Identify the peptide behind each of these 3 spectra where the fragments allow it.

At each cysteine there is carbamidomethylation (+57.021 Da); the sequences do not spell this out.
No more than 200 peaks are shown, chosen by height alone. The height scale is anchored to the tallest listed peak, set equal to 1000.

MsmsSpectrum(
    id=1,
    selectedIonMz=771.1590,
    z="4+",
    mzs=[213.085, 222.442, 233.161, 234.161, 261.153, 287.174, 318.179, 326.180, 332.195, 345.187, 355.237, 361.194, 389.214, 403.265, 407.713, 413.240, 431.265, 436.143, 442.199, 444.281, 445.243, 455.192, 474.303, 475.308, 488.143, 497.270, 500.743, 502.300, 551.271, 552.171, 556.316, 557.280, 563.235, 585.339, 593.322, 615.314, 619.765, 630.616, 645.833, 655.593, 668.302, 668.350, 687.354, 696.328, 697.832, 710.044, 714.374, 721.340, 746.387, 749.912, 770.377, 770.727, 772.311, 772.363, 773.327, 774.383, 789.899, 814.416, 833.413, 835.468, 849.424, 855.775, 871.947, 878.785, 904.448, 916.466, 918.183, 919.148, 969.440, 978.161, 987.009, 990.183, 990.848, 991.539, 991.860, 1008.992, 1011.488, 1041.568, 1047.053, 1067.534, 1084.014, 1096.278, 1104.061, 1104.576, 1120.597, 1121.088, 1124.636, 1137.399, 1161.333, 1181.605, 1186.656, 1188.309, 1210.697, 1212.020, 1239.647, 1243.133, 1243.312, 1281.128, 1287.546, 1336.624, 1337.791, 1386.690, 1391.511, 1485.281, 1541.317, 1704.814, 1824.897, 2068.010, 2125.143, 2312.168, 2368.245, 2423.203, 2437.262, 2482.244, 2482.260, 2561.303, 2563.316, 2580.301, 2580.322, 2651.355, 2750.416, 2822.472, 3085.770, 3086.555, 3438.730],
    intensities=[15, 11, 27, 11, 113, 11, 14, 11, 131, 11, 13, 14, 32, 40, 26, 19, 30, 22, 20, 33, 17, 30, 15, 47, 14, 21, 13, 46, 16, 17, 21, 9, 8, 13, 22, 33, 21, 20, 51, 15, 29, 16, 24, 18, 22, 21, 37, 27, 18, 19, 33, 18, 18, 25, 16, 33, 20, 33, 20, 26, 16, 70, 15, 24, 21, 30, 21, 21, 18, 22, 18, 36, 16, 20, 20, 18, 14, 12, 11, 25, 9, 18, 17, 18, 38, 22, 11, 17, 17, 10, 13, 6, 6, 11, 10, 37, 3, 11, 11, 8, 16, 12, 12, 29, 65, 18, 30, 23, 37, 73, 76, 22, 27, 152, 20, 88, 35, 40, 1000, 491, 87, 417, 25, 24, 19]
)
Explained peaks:
mz,ion
814.416,y6
407.713,y6 2+
1120.597,y19 2+
2368.245,y20
2580.322,y22
2651.355,y23
2750.416,y24
990.183,y26 3+
332.195,b3
431.265,b4
502.300,b5
714.374,b7
2563.316,y22-NH3
1243.133,b23-NH3 2+
233.161,a2
474.303,a5
1541.317,prec 2+
213.085,internal PN(+0.98)
318.179,internal FAV
First choice: LFAVAPN(+0.98)QNLKEQGLRDIASTPHELYR (0.85) or another sequence or form (0.15)
Precursor error: +0.8 ppm | Cleavages seen: 7 of 26

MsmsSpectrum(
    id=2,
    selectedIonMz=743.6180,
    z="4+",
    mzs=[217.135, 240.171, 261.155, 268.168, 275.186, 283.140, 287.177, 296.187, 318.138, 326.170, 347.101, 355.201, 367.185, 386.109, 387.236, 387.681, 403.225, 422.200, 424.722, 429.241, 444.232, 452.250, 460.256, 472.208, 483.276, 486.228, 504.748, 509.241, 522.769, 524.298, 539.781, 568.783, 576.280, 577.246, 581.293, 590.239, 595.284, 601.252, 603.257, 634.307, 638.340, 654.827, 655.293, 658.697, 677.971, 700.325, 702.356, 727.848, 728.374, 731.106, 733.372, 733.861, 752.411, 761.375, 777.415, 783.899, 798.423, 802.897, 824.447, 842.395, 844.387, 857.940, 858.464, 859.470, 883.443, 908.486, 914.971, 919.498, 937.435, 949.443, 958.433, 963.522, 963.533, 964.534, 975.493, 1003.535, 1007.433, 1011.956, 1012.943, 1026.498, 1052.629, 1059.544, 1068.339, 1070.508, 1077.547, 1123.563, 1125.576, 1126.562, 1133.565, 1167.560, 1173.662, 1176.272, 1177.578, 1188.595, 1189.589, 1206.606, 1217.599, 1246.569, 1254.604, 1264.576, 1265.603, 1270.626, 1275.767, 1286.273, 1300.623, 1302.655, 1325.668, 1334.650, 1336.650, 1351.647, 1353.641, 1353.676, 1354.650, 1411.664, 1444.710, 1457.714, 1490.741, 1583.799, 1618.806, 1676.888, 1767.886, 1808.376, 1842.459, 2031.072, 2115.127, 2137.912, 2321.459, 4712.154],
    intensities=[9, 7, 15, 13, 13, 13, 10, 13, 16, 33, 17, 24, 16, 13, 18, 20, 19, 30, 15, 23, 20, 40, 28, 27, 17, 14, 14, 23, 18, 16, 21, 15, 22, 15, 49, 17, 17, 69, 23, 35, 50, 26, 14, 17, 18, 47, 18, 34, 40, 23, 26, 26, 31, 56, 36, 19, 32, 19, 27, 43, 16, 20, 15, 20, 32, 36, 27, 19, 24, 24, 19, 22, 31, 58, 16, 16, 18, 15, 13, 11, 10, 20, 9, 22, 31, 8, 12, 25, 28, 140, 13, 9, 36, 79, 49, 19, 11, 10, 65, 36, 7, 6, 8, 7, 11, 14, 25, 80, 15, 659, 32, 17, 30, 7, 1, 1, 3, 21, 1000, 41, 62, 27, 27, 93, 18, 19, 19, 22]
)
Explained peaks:
mz,ion
472.208,y3
601.252,y4
700.325,y5
842.395,y7
1070.508,y9
1167.560,y10
1254.604,y11
1351.647,y12
761.375,y14 2+
1618.806,y15
883.443,y16 2+
1457.714,y24 2+
1077.547,b8
1206.606,b9
1353.641,b10
1059.544,b8-H2O
1188.595,b9-H2O
595.284,b9-NH3 2+
1336.650,b10-NH3
1325.668,a10
268.168,internal PGI
326.170,internal PLD
355.201,internal GIPS
452.250,internal PGIPS
581.293,internal PSPLDA
1189.589,b9-H2O iso1
1354.650,b10 iso1
First choice: GYPK(+162.05)LLQDEFPGIPSPLDAAVECHR (0.80) or another sequence or form (0.20)

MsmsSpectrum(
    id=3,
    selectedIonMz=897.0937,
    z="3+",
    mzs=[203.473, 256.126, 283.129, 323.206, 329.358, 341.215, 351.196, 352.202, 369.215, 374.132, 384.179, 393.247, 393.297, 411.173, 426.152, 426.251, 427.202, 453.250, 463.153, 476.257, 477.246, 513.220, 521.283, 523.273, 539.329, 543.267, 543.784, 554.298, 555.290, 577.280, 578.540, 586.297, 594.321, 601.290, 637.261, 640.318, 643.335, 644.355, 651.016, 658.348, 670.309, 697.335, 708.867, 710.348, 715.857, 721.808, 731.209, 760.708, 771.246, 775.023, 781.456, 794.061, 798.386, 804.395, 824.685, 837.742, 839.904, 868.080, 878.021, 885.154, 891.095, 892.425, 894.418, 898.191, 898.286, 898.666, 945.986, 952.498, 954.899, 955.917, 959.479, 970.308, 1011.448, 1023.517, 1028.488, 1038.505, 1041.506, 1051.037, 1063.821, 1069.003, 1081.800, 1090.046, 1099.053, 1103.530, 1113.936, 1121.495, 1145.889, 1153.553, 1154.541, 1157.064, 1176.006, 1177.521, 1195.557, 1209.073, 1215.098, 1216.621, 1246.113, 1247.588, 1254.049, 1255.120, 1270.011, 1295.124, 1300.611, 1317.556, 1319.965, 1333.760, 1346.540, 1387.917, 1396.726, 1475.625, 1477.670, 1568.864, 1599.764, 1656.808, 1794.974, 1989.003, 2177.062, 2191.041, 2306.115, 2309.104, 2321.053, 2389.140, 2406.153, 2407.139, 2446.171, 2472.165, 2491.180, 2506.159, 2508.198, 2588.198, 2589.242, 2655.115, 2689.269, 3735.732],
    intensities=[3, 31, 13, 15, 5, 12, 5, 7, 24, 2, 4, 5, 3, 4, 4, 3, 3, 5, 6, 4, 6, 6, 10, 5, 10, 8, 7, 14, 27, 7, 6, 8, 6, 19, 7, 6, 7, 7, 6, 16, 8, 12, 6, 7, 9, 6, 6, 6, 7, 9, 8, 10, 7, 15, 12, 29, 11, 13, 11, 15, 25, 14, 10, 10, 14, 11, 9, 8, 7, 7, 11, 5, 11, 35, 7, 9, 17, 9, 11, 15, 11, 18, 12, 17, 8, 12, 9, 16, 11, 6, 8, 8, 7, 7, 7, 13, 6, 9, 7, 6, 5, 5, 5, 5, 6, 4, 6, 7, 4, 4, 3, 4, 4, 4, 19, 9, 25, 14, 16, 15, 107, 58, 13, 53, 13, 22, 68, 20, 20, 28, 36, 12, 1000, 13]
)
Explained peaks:
mz,ion
283.129,y2
384.179,y3
513.220,y4
954.899,y16 2+
1011.448,y17 2+
2321.053,y19
2491.180,y21
2588.198,y22
256.126,b3
369.215,b4
555.290,b5
781.456,b7
959.479,b16 2+
1989.003,b17
1023.517,b18 2+
2177.062,b19
2306.115,b20
1153.553,b20 2+
2407.139,b21
2508.198,b22
351.196,b4-H2O
2389.140,b21-H2O
341.215,a4
891.095,prec-H2O 3+
2689.269,prec
First choice: TPGIWLLHCHVTDHIHAGMETTY (0.99)
Precursor error: +0.6 ppm | Cleavages seen: 14 of 22

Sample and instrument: The sample material stems from Homo sapiens. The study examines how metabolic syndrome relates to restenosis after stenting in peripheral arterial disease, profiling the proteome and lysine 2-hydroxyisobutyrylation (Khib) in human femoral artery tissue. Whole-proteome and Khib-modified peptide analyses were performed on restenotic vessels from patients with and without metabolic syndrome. Digested with trypsin. Measured on timsTOF Pro. Processing: isotope clusters collapsed and converted to charge 1; other peaks left as measured.